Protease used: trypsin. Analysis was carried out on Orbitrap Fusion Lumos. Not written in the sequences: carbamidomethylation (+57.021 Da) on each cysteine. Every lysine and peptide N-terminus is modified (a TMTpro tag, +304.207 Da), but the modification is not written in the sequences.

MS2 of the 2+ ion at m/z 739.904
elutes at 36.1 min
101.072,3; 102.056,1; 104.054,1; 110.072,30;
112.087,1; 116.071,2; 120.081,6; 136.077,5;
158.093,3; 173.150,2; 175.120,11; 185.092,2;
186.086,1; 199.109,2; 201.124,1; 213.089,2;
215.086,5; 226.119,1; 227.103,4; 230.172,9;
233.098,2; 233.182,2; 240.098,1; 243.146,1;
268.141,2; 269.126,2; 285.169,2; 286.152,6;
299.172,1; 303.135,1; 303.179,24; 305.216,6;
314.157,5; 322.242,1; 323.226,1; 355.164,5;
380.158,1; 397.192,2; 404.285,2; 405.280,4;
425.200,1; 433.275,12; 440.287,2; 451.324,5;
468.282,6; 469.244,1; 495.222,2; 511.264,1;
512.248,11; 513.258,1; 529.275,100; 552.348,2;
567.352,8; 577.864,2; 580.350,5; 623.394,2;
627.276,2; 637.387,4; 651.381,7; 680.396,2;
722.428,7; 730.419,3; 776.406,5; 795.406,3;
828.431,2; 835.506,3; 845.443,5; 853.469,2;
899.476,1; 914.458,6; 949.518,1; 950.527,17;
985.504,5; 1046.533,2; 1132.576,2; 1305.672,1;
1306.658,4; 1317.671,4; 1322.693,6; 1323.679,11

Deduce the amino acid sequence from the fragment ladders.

The precursor sits at m/z 739.904 with charge 2+, so the neutral mass is 1477.793 Da.

The y series goes from the C-terminus, and its starting value is water plus a proton (19.018):
y1 175.120: +156.102 = R
y2 303.179: +128.059 = Q
y4 529.275: +226.096 = possibly E + P (order not shown)
y? 828.431: +299.156 = possibly L/I + W (order not shown)
y? 1046.533: +218.102 = possibly A + F (order not shown)
Delta mass, final y ion to intact peptide (MH+): 432.27 = Q with the terminal +304.21

b ladder (N-terminus first), start = proton (1.007):
b1 433.275: +432.268 = Q with the terminal +304.21
b2 580.350: +147.075 = F
b3 651.381: +71.031 = A
b4 722.428: +71.047 = A
b5 835.506: +113.078 = L/I
b6 950.527: +115.021 = D

Reading, N- to C-terminus: QFAALD<gap 226.096>QR (unresolved stretches are given as masses). I and L are not distinguished.

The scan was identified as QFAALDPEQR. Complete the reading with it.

- PE: calculated 226.095, observed 226.096
Total: 1477.785 Da calculated, 1477.793 Da from the precursor.

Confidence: secure, 99%
Assignments: y4 = 529.28 | y2 = 303.18 | b6 = 950.53 | b1 = 433.28 | y4-NH3 = 512.25 | y1 = 175.12 | b4 = 722.43 | b3 = 651.38 | F immonium = 120.08 | whole tag = 305.22 | y2-NH3 = 286.15 | b2 = 580.35 | PEQ internal = 355.16 | PE internal = 227.10 | a1 = 405.28 | b5 = 835.51 | Q immonium = 101.07 | y1-NH3 = 158.09 | DP internal = 213.09 | a2 = 552.35 | y9 = 1046.53 | y2-H2O = 285.17 | PE-CO internal = 199.11 | a3 = 623.39 | y7 = 828.43 | y5-NH3 = 627.28 | DP-CO internal = 185.09 | R-NH3 immonium = 112.09 | E immonium = 102.06 | y4-H2O = 511.26